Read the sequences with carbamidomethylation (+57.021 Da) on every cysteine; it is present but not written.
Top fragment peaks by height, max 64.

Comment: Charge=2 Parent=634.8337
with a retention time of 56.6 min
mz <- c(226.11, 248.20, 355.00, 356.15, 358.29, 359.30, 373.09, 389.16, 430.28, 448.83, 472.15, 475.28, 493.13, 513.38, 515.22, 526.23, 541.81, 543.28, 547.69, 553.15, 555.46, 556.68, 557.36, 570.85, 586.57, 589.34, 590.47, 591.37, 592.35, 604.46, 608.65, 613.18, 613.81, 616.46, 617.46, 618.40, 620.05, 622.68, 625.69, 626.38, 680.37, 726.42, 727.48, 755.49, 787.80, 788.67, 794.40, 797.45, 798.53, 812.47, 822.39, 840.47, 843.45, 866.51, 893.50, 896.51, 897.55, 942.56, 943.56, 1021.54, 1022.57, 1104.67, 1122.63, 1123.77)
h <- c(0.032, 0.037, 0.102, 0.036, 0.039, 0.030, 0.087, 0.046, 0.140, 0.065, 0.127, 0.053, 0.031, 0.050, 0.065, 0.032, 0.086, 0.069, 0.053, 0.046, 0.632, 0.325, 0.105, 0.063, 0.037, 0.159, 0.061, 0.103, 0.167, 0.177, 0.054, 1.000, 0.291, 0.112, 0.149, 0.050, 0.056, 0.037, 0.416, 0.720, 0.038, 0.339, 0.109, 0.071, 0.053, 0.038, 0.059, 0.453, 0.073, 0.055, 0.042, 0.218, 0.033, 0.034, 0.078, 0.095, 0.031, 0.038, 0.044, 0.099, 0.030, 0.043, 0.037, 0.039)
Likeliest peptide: (+43.01)-ISEVAHNVQTK, fairly confident, 85%
Mods: carbamylation on the N-terminus
Mass error: +0.6 ppm
Explained intensity: 33%
Bond coverage: 9 of 10
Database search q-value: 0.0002
Source protein: Uncharacterized protein YloU (yloU, O34318)
Species: Bacillus subtilis
Observed mass: 1267.653 Da
Residues the ladder does not order: I1-S2
Peak identities: 226.11 is b2-H2O, 248.20 is y2, 358.29 is y3-H2O, 373.09 is b3, 448.83 is y8++, 472.15 is b4, 475.28 is y4, 513.38 is y9++, 543.28 is b5, 589.34 is y5, 590.47 is y5 iso1, 625.69 is parent-H2O++, 680.37 is b6, 726.42 is y6, 727.48 is y6 iso1, 794.40 is b7, 797.45 is y7, 798.53 is y7 iso1, 893.50 is b8, 896.51 is y8, 897.55 is y8 iso1, 1021.54 is b9, 1022.57 is b9 iso1, 1104.67 is b10-H2O, 1122.63 is b10

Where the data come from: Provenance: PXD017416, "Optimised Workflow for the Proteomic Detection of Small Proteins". The sample material stems from Bacillus subtilis subsp. subtilis str. 168. Sample details: strain: 168 trp+; material: cells; extract: Lys-C digest; method: LTQ Orbitrap Elite, CID. Fragmentation was done with CID. Fragment tolerance: 0.5 m/z.